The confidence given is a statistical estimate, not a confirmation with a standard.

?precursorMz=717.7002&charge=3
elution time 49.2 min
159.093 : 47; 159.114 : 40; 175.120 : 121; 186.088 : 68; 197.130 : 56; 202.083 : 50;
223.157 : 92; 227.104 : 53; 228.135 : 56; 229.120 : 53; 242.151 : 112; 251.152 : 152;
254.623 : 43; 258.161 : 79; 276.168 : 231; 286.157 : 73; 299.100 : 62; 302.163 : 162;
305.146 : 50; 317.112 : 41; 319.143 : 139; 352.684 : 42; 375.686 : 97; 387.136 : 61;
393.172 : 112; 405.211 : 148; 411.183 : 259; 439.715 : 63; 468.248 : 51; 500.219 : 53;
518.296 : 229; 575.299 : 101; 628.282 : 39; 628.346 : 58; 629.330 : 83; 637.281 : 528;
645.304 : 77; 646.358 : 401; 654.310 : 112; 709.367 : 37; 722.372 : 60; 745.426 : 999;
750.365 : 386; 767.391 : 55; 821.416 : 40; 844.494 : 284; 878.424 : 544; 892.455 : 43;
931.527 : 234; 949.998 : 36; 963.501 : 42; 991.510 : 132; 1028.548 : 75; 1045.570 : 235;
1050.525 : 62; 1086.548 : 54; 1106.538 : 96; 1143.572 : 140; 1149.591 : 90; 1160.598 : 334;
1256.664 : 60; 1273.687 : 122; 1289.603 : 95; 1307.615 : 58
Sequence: HLC[Carbamidomethyl]PELQIDNSVVQLETR
Reliability: almost certain
Modified residues: carbamidomethylation on C3 | Molecular formula: C91H151N27O31S | Theoretical neutral mass: 2150.0790 Da | Error: -0.1 ppm | Share of listed intensity explained: 87% | Precursor neutral mass: 2150.079 Da | Order taken from the database: H1-L2
Peaks accounted for: {"175.12": "y1", "202.08": "internal-NS", "223.16": "a2", "227.10": "internal-PE", "228.14": "internal-VQ", "229.12": "internal-ID", "242.15": "internal-LQ", "251.15": "b2", "254.62": "b4 2+", "258.16": "y2-H2O", "276.17": "y2", "299.10": "internal-DNS-H2O", "317.11": "internal-DNS", "319.14": "b5 2+", "375.69": "b6 2+", "387.14": "internal-C[Carbamidomethyl]PE", "393.17": "b3-H2O", "405.21": "y3", "411.18": "b3", "439.72": "b7 2+", "468.25": "internal-PELQ", "500.22": "internal-LC[Carbamidomethyl]PE", "518.30": "y4", "628.35": "y5-H2O", "629.33": "y5-NH3", "637.28": "b5", "645.30": "b11-H2O 2+", "646.36": "y5", "654.31": "b11 2+", "722.37": "a6", "745.43": "y6", "750.37": "b6", "844.49": "y7", "878.42": "b7", "931.53": "y8", "991.51": "b8", "1028.55": "y9-NH3", "1045.57": "y9", "1106.54": "b9", "1143.57": "y10-NH3", "1160.60": "y10", "1256.66": "y11-NH3", "1273.69": "y11", "1289.60": "b11-H2O", "1307.62": "b11"}

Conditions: Digestion enzyme: trypsin. Fragmentation was carried out by HCD, with Orbitrap Exploris 480 as the instrument.